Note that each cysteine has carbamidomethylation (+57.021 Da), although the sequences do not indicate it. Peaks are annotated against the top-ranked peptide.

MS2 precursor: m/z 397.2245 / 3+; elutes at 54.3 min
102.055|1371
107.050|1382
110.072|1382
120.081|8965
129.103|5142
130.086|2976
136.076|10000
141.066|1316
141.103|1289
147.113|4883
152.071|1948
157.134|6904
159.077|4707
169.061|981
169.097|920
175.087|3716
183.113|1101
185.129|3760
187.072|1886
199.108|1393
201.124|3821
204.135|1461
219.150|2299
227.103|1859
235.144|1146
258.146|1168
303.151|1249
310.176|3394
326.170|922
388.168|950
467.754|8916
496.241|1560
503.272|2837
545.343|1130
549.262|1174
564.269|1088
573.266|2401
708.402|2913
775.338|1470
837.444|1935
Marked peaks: 147.113: y1, 204.135: y2, 545.343: y6, 708.402: y7, 837.444: y8, 467.754: y9++, 503.272: y10++, 185.129: b2, 129.103: y1-H2O, 130.086: y1-NH3, 258.146: y3-NH3, 157.134: a2, 141.103: internal AP-CO, 169.097: internal AP, 199.108: internal PE-CO, 227.103: internal PE, 102.055: E immonium, 136.076: Y immonium
Best candidate: ALAPEYAKAAGK
Certainty: 99%
Chemical formula: C54H88N14O16
Monoisotopic mass: 1188.6503 Da
Error: +1.2 ppm
Matched intensity: 55%
Taxon: Homo sapiens
Precursor neutral mass: 1188.652 Da

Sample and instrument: Organism(s): Homo sapiens. Experimental condition: method: Q Exactive, LC-MS/MS. Digestion: trypsin. Fragmentation by HCD.